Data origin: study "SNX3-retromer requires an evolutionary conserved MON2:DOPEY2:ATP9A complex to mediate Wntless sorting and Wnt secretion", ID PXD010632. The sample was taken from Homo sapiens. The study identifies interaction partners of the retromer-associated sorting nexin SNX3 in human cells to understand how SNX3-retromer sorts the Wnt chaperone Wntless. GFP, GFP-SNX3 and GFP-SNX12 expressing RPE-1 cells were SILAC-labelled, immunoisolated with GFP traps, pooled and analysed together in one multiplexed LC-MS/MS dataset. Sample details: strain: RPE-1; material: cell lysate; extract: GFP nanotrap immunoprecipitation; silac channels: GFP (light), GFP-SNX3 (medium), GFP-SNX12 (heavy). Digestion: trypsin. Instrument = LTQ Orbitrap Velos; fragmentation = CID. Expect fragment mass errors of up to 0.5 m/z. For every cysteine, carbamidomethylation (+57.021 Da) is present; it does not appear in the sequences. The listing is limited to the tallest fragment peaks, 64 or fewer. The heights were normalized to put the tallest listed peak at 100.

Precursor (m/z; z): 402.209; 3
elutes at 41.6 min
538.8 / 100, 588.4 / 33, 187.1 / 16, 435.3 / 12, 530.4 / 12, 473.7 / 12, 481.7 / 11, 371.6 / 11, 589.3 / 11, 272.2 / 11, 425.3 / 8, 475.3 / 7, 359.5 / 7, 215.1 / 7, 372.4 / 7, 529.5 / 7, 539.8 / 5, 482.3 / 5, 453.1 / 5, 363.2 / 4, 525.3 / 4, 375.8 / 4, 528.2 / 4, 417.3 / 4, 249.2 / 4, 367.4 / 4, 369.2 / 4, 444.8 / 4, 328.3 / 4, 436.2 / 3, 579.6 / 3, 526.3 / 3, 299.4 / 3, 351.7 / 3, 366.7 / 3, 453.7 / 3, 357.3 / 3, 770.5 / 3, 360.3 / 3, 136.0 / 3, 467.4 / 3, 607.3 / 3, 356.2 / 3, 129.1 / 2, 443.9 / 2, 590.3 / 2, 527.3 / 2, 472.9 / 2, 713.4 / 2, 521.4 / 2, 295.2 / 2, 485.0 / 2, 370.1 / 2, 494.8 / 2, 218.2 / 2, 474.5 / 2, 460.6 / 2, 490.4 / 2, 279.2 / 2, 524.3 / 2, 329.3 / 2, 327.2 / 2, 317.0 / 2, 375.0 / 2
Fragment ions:
y2 272.2
y3 435.3
y5 713.4
y5++ 357.3
y6++ 425.3
y7++ 481.7
y8++ 538.8
b2 129.1
b4 356.2
b6 607.3
b7 770.5
a3 215.1
imm Y 136.0
y3 iso1 436.2
Potential peptides:
#1 GANLK(+8)DYYSR(+10) - 99%
Modifications: a heavy SILAC label on K5 and a heavy SILAC label on R10
Monoisotopic mass: 1203.6003 Da
Bond coverage: 7 of 9
From protein: ATP-dependent RNA helicase A (DHX9, Q08211)
Residues: 142-151
Measured neutral mass: 1203.605 Da